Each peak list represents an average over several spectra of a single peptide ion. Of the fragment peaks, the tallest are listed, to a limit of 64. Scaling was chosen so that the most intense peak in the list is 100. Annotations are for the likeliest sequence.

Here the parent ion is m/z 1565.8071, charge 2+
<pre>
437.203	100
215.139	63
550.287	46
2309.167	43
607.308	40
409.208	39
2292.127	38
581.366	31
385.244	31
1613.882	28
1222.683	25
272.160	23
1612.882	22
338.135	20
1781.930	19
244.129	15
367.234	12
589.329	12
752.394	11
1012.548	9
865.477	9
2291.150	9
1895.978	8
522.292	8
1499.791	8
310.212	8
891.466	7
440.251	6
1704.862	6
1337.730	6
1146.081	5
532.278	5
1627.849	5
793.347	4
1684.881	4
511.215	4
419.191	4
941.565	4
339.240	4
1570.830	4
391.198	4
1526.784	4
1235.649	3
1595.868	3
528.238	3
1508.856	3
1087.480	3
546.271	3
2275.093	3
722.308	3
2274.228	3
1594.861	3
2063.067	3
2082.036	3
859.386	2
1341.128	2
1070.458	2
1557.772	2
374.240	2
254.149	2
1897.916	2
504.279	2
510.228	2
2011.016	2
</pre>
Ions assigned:
  374.240 y4
  589.329 y7 +GGT
  752.394 y8 +Y
  865.477 y9 +L
  1012.548 y10 +F
  1222.683 y12 +PL
  1499.791 y14 +YN
  1570.830 y15 +A
  1627.849 y16 +G
  1684.881 y17 +G
  1781.930 y18 +P
  891.466 y18 2+
  2292.127 y23-H2O
Match: Q(-17.03)LARAAARQVADN(+0.98)PGGAYNPLFLYGGTGLGK
Match probability: 0.65
Other candidates: Q(-17.03)LARAAARQ(+0.98)VADNPGGAYNPLFLYGGTGLGK - 0.25
Too few site-determining ions to place the modification firmly.
From protein: Chromosomal replication initiator protein DnaA (dnaA, P03004); Residues: 148-178; Protein's organism: Escherichia coli

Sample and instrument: Taxonomy: Escherichia coli. The peptide ions were fragmented by HCD.